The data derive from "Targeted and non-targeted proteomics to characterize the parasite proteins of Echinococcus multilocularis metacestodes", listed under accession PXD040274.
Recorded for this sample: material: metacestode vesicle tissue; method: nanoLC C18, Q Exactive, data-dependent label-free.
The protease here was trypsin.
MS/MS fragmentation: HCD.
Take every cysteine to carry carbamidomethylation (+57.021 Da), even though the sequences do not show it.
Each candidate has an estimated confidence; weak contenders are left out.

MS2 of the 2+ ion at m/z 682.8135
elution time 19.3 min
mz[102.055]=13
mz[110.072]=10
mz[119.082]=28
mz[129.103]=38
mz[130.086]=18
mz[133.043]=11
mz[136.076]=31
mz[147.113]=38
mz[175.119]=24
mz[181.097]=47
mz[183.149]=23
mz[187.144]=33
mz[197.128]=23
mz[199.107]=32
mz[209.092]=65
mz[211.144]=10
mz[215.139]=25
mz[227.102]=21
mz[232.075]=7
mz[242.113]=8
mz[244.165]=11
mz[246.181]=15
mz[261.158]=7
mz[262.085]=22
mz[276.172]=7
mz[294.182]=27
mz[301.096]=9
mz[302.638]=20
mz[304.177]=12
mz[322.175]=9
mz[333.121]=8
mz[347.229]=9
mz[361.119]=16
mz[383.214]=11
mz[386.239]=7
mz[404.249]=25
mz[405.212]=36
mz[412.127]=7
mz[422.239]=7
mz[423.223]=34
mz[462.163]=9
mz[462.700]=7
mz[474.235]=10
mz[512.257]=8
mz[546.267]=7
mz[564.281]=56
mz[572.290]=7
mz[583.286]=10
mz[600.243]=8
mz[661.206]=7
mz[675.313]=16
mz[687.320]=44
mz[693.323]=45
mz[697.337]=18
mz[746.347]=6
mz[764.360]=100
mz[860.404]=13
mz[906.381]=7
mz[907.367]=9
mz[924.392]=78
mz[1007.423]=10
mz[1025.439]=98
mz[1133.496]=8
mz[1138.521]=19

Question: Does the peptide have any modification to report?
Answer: Negative.

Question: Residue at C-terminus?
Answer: Lysine, i.e. K.

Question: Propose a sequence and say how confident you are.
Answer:
  EPITCAECGTVK 0.99

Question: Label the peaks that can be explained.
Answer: a1 at 102.06 | y1-H2O at 129.10 | y1-NH3 at 130.09 | imm C(cam) at 133.04 | y1 at 147.11 | internal PI-CO at 183.15 | internal IT-CO at 187.14 | internal IT-H2O at 197.13 | a2 at 199.11 | b2-H2O at 209.09 | internal PI at 211.14 | internal IT at 215.14 | b2 at 227.10 | internal CA at 232.08 | y2 at 246.18 | internal TC at 262.09 | b3-H2O at 322.18 | internal TCA at 333.12 | y3 at 347.23 | internal CAE at 361.12 | y4-H2O at 386.24 | y4 at 404.25 | b4-H2O at 423.22 | internal TCAE at 462.16 | y8++ at 462.70 | y5-H2O at 546.27 | y5 at 564.28 | y6-H2O at 675.31 | y6 at 693.32 | y7-H2O at 746.35 | y7 at 764.36 | y8-H2O at 906.38 | y8-NH3 at 907.37 | y8 at 924.39 | y9-H2O at 1007.42 | y9 at 1025.44 | y10 at 1138.52
Probable co-eluting peptide: RFPGNDPESGEYNAEAHR [z=3] - y1 at 175.12 | b2 at 304.18 | y3 at 383.21 | y4 at 512.26 | b5 at 572.29 | b6 at 687.32 | y6 at 697.34 | y7 at 860.40 | y10 at 1133.50